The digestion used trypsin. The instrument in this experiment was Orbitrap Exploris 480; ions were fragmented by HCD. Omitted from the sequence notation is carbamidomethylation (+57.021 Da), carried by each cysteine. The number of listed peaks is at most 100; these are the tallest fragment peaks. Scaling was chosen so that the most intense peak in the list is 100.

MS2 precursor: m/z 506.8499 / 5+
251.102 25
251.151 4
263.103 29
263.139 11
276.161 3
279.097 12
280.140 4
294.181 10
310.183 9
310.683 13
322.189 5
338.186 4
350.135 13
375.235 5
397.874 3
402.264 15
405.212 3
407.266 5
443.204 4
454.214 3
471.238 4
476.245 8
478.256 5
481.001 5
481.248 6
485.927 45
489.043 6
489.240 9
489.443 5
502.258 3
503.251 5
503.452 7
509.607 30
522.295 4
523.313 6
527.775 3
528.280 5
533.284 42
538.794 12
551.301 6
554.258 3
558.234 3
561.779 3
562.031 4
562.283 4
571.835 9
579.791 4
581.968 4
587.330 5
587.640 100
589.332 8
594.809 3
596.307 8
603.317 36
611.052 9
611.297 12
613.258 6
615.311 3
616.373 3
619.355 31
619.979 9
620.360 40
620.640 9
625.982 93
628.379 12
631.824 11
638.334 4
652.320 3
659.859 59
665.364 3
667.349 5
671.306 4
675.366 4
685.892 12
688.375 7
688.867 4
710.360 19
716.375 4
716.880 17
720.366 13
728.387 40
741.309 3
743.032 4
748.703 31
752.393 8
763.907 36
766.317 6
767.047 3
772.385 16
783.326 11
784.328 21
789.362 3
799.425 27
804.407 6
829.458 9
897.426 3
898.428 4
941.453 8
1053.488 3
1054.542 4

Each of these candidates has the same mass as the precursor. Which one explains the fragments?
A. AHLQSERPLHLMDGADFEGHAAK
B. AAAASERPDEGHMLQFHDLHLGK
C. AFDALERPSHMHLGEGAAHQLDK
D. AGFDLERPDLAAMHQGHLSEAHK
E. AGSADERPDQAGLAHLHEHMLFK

Candidate E. Matched b and y ions: 1 for A, 1 for B, 2 for C, 0 for D and 21 for E.

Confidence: very strong
Assigned peaks: 294.181 = y2 | 338.186 = y5^2 | 397.874 = y9^3 | 407.266 = y3 | 471.238 = y7^2 | 478.256 = y12^3 | 503.251 = p-H2O^5 | 503.452 = p-NH3^5 | 527.775 = y8^2 | 596.307 = y9^2 | 615.311 = y16^3 | 631.824 = y10^2 | 667.349 = y17^3 | 675.366 = y5 | 688.375 = y11^2 | 710.360 = y18^3 | 716.880 = y12^2 | 748.703 = y19^3 | 752.393 = y13^2 | 772.385 = y20^3 | 804.407 = y6 | 941.453 = y7 | 1053.488 = b20-H2O^2 | 1054.542 = y8